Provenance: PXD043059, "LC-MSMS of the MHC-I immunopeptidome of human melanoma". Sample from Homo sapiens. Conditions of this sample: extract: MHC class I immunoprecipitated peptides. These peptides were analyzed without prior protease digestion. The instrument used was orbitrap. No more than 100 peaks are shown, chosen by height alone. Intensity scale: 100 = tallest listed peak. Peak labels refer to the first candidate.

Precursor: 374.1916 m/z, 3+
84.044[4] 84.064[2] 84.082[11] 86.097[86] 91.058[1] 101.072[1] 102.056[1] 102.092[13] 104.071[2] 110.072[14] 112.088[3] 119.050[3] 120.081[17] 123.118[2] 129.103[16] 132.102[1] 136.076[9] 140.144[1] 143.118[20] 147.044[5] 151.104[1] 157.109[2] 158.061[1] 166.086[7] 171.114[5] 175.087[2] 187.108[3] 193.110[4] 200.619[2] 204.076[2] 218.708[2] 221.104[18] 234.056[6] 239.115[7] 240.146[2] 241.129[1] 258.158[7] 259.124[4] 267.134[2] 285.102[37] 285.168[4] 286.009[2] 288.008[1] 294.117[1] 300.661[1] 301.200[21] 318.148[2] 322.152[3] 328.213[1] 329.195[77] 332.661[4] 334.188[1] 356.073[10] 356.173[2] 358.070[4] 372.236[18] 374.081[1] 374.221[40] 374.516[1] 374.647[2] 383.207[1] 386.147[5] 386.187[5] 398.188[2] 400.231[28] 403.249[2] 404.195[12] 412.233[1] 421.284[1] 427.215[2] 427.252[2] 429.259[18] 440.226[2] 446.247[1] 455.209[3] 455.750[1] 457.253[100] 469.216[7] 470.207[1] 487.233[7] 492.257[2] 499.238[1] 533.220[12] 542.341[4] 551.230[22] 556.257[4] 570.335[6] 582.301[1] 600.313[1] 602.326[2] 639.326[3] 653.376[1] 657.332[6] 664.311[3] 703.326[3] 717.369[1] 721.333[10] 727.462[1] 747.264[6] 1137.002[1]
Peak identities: 166.086 y1 | 267.134 y2 | 404.195 y3 | 551.230 y4 | 664.311 y5 | 332.661 y5^2 | 721.333 y6 | 258.158 b2 | 329.195 b3 | 400.231 b4 | 200.619 b4^2 | 457.253 b5 | 570.335 b6 | 717.369 b7 | 386.187 y3-H2O | 487.233 y4-CH4SO | 533.220 y4-H2O | 600.313 y5-CH4SO | 300.661 y5-CH4SO^2 | 657.332 y6-CH4SO | 703.326 y6-H2O | 240.146 b2-H2O | 241.129 b2-NH3 | 383.207 b4-NH3 | 440.226 b5-NH3 | 653.376 b7-CH4SO | 301.200 a3 | 372.236 a4 | 429.259 a5 | 542.341 a6 | 143.118 int. GL-CO | 171.114 int. GL | 221.104 int. HT-H2O | 239.115 int. HT | 285.102 int. M[Oxidation]H | 318.148 int. GLM[Oxidation] | 398.188 int. LM[Oxidation]H | 455.209 int. GLM[Oxidation]H | 499.238 int. LM[Oxidation]HT | 86.097 immonium L/I | 110.072 immonium H | 112.088 immonium R-NH3 | 120.081 immonium F
Best hit: RTAAGLM[Oxidation]HTF - 99%
Elemental formula: C48H77N15O14S; Calculated monoisotopic mass: 1119.5495 Da; Precursor error: +3.1 ppm; Intensity explained: 74%; Backbone bonds with an ion: 8 of 9; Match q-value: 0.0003; Measured neutral mass: 1119.553 Da; Order taken from the database: R1-T2